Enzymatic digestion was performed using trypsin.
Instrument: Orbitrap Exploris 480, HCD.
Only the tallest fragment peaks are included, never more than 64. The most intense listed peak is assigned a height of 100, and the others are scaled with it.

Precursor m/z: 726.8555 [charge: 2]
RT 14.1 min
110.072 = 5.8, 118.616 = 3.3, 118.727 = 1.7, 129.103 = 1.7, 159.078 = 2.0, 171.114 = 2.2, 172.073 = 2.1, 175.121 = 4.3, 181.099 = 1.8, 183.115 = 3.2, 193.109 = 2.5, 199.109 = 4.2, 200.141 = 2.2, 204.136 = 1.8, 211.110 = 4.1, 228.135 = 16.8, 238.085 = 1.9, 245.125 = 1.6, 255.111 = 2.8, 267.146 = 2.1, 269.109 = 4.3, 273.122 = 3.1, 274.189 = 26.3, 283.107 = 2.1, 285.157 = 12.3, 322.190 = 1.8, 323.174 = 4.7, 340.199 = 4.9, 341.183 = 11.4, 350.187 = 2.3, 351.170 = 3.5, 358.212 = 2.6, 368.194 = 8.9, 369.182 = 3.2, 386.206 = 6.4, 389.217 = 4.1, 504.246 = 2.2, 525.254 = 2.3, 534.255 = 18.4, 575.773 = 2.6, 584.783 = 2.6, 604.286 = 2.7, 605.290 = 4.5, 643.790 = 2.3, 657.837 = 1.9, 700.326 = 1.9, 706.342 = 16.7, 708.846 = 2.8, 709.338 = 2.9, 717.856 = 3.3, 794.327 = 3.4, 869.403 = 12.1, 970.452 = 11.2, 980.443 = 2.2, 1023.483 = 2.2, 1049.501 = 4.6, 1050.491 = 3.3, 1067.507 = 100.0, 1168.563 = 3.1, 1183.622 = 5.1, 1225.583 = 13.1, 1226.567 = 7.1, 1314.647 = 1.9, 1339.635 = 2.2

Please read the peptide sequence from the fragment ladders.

The precursor at m/z 726.8555 with charge 2+ has a neutral mass of 1451.696 Da.

Here is the y series, read from the C-terminus and starting from water plus a proton (19.018):
y1 175.121: +156.103 = R
y2 274.189: +99.068 = V
y3 389.217: +115.028 = D
y4 504.246: +115.029 = D
y5 605.290: +101.044 = T
y6 706.342: +101.052 = T
y7 869.403: +163.061 = Y
y8 970.452: +101.049 = T
y9 1067.507: +97.055 = P
y10 1168.563: +101.056 = T
y11 1225.583: +57.020 = G
y12 1339.635: +114.052 = N
Spacing between the final y ion and MH+: 113.07 = L/I

b ladder as read from the N-terminus, with a proton (1.007) as the base:
b2 228.135: +227.128 = possibly A + R, or L/I + N, or Q + V
b3 285.157: +57.022 = G
b4 386.206: +101.049 = T

The peptide comes out as LNGTPTYTTDDVR, calculated mass 1451.689 Da. These steps cannot tell L from I.

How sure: very high
Matched peaks: 175.12 = y1; 274.19 = y2; 389.22 = y3; 504.25 = y4; 605.29 = y5; 706.34 = y6; 869.40 = y7; 970.45 = y8; 1067.51 = y9; 534.26 = y9^2; 1168.56 = y10; 584.78 = y10^2; 1225.58 = y11; 1339.64 = y12; 228.14 = b2; 285.16 = b3; 386.21 = b4; 1049.50 = y9-H2O; 1050.49 = y9-NH3; 525.25 = y9-H2O^2; 575.77 = y10-H2O^2; 604.29 = y11-H2O^2; 211.11 = b2-NH3; 267.15 = b3-H2O; 368.19 = b4-H2O; 369.18 = b4-NH3; 200.14 = a2; 358.21 = a4; 717.86 = p-H2O^2; 159.08 = internal GT; 171.11 = internal TP-CO; 172.07 = internal NG; 181.10 = internal TP-H2O; 199.11 = internal TP; 255.11 = internal NGT-H2O; 273.12 = internal NGT